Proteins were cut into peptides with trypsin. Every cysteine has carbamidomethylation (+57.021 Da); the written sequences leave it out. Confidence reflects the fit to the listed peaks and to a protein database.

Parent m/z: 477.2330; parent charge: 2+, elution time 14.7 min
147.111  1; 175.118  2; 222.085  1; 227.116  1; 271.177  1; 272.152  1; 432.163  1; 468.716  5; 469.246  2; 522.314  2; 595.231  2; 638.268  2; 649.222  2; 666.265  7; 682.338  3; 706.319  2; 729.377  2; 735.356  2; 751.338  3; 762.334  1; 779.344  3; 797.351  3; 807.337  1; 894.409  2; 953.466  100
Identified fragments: 175.118 y1+ | 271.177 y2-NH3+ | 432.163 b3+ | 468.716 p-NH3++ | 522.314 y4+ | 595.231 b4+ | 638.268 a5+ | 649.222 b5-NH3+ | 666.265 b5+ | 682.338 y5+ | 762.334 b6-NH3+ | 779.344 b6+ | 797.351 y6+ | 953.466 p+
Peptide: RDCYAIR
Confidence: very strong, 99%
PTMs: only the fixed ones | Formula: C39H64N14O12S | Theoretical neutral mass: 952.4549 Da | Cleavages seen: 6 of 6 | Precursor neutral mass: 952.451 Da